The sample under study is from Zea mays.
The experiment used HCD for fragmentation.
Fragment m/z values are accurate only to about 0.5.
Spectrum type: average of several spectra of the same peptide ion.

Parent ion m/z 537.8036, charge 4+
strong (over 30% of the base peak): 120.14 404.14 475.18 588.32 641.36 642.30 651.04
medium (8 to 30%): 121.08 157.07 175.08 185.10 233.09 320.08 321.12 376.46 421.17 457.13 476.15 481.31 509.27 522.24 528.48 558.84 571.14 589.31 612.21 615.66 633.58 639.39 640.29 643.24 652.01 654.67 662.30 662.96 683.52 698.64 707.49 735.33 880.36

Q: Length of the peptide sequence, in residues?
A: It has 19 residues.

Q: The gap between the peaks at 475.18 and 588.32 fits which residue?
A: The gap is 113.14, which matches leucine or isoleucine (L/I), residue mass 113.08.

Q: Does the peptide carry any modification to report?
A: No, there is none to report.

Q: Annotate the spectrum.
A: y1 +R (175.08); y3 +TQ (404.14); y4 +A (475.18); y5 +L (588.32); y6 +F (735.33); b2 +AI (185.10); b4 +VH (421.17); b5 +T (522.24); b12(2+) (651.04); b13(2+) +I (707.49); b15(3+) +FL (558.84); a2 or y1-H2O (157.07); F immonium (120.14); y4 13C (476.15); y5 13C (589.31)

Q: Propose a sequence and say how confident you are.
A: AIVHTKPPNLNDIFLATQR
Assignment confidence: very high